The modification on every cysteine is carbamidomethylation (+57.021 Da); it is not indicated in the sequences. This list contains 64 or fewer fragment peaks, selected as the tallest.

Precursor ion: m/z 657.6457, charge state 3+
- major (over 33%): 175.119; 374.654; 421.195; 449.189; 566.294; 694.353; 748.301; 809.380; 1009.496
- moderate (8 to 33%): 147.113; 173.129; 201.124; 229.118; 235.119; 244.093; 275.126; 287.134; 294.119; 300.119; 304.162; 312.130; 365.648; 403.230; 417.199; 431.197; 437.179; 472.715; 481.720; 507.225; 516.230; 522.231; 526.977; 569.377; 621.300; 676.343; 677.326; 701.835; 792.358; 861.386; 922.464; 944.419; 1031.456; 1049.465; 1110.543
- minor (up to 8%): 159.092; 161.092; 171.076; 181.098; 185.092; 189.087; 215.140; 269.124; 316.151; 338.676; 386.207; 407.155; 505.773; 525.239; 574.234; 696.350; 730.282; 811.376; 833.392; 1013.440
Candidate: SSHHPSDITSLDQYVER (almost certain, 99%)
Mods: none; Formula: C83H127N25O31; Monoisotopic mass: 1969.9130 Da; Error: +1.2 ppm; Explained intensity: 87%; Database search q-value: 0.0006; Precursor neutral mass: 1969.915 Da; Cleavage: one end was not made by the enzyme
Fragment annotation: 161.09 (int TS-CO), 171.08 (int TS-H2O), 173.13 (int SL-CO), 175.12 (y1+), 185.09 (int PS), 189.09 (int TS), 201.12 (int SL), 215.14 (int IT), 229.12 (int DI), 235.12 (int HP), 244.09 (int DQ), 275.13 (int HH), 287.13 (y2-NH3+), 294.12 (b3-H2O+), 300.12 (int PSD), 304.16 (y2+), 312.13 (b3+), 316.15 (int SDI), 338.68 (y5-H2O++), 365.65 (b7-H2O++), 374.65 (b7++), 386.21 (y3-NH3+), 403.23 (y3+), 407.16 (int DQY), 417.20 (int SDIT), 421.20 (a4+), 431.20 (b8++), 437.18 (int HPSD), 449.19 (b4+), 472.72 (b9-H2O++), 481.72 (b9++), 516.23 (b10-H2O++), 525.24 (b10++), 566.29 (y4+), 676.34 (y5-H2O+), 677.33 (y5-NH3+), 694.35 (y5+), 748.30 (b7+), 792.36 (y6-NH3+), 809.38 (y6+), 833.39 (a8+), 861.39 (b8+), 922.46 (y7+), 944.42 (b9-H2O+), 1009.50 (y8+), 1031.46 (b10-H2O+), 1049.47 (b10+), 1110.54 (y9+)

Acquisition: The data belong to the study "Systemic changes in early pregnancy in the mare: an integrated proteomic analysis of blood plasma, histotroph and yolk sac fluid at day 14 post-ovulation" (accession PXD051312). The sample under study is from Equus caballus. The peptides come from proteins digested with trypsin. The technique used to fragment the peptides was HCD.